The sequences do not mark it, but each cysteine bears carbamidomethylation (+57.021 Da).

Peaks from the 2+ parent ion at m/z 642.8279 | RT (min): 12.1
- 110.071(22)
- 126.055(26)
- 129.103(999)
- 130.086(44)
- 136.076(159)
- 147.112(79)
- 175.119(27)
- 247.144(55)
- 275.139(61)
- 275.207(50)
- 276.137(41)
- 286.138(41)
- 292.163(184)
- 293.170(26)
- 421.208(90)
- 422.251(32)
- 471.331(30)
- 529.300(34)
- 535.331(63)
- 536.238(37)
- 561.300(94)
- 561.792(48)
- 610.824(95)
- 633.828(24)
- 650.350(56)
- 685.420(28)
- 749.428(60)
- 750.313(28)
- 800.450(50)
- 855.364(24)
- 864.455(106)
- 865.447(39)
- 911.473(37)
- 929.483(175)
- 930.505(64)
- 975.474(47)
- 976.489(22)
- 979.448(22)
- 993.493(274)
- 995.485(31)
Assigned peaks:
147.112,y_1+ +K
275.207,y_2+ +K
422.251,y_3+ +M(ox)
535.331,y_4+ +L
650.350,y_5+ +D
749.428,y_6+ +V
864.455,y_7+ +D
993.493,y_8+ +E
561.300,y_9++ +K
292.163,b_2+ +YK
421.208,b_3+ +E
536.238,b_4+ +D
129.103,y_1-H2O+
130.086,y_1-NH3+
471.331,y_4-CH4SO+
800.450,y_7-CH4SO+
975.474,y_8-H2O+
529.300,y_9-CH4SO++
275.139,b_2-NH3+
633.828,parent-H2O++
276.137,int M(ox)K
136.076,immonium Y
Shortlist:
1. YKEDVDLM(ox)KK (confidence 0.99)
Calculated monoisotopic mass: 1283.6431 Da
Precursor error: -1.5 ppm
Matched intensity: 76%
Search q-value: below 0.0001
Order not shown by the fragments: none

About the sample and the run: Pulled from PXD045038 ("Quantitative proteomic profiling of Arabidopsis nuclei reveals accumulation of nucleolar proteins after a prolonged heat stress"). This one is from Arabidopsis thaliana. Sample details: strain: Col-0; material: seedling nuclei; time: 15-day-old seedlings; medium: MS medium with 1% sucrose; extract: nuclear protein extract. The digestion used trypsin. Recorded on Q Exactive Plus.